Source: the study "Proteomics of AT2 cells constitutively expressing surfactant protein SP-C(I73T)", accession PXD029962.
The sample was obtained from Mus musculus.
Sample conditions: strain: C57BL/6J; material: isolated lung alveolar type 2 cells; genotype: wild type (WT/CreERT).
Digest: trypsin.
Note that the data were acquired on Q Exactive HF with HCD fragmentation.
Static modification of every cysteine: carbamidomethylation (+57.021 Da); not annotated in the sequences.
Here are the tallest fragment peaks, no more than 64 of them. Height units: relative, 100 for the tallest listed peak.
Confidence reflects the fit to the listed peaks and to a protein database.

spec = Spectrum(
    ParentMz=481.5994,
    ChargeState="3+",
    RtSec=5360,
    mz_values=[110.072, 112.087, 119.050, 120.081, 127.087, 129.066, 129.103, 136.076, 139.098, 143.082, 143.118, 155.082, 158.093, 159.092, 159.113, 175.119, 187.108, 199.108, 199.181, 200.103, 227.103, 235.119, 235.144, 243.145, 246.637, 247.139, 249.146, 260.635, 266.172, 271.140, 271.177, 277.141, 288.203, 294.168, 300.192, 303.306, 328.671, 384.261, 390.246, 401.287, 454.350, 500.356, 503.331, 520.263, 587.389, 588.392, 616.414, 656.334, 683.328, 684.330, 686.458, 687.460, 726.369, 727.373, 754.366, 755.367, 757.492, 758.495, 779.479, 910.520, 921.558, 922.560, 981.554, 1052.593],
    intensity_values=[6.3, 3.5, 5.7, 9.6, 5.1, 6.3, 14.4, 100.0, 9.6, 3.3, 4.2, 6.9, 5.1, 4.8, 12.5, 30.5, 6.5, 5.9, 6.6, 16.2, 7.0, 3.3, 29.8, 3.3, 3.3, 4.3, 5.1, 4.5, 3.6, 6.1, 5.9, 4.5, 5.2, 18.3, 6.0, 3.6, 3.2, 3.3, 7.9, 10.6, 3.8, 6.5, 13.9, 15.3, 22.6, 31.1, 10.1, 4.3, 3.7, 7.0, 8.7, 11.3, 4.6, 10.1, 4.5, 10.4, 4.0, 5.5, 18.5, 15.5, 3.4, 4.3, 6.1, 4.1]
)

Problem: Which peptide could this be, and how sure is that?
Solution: YVGAAAMYLISKR
Posterior probability: 99%
Alternatives: -

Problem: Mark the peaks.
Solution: {"136.076": "Y immonium", "175.119": "y1", "235.144": "a2", "779.479": "y6", "200.103": "int GAA", "910.520": "y7", "503.331": "y4", "616.414": "y5", "390.246": "y3", "271.140": "int GAAA", "981.554": "y8", "158.093": "y1-NH3", "1052.593": "y9", "112.087": "R-NH3 immonium"}
Apparently also in the isolation window: RHPEYAVSVLLR, charge 3, m/z 480.61; its peaks: y2 288.203, b2 294.168, y3 401.287, y4 500.356, b4 520.263, y5 587.389, b5 683.328, y6 686.458, b6 754.366, y7 757.492